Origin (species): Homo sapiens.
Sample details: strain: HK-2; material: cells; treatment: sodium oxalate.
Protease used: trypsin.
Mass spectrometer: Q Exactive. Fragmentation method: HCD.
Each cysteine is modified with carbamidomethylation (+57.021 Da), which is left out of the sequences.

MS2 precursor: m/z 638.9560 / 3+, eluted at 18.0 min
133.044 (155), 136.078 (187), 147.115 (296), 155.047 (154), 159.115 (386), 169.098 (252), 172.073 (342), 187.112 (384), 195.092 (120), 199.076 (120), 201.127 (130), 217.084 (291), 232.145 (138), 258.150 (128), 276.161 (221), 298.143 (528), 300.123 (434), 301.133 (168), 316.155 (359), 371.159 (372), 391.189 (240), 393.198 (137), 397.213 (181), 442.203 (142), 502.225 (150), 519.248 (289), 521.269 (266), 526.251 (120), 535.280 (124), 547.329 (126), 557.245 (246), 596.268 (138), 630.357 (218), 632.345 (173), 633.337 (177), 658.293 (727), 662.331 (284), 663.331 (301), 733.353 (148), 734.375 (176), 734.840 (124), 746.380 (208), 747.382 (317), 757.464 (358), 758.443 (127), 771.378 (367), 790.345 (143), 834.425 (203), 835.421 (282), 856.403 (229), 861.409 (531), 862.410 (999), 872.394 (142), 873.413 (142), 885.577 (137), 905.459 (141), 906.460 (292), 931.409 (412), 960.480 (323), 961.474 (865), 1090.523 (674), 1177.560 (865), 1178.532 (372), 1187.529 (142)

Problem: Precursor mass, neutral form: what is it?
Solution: 1913.846 Da, where the mass equals 3 times (m/z − 1.00728).

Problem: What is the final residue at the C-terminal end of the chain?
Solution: The residue is lysine (K).

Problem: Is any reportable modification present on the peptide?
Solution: The answer is no.

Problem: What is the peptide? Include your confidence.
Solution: GNFQGHSGAQCITCSYK (0.99)

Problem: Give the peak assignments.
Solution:
147.115  y1 +K
397.213  y3 +SY
557.245  y4 +C
658.293  y5 +T
771.378  y6 +I
931.409  y7 +C
1187.529  y10 +GAQ
872.394  y15++
172.073  b2 +GN
790.345  y14-NH3++
155.047  b2-NH3
301.133  b3-H2O
133.044  immonium C(cam)
136.078  immonium Y

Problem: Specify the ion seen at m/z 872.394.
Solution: The peak at m/z 872.394 is assigned to y15++, which represents the last 15 residues (FQGHSGAQCITCSYK), charge 2+.

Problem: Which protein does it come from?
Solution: FACT complex subunit SSRP1 (SSRP1, Q08945), residues 330 to 346.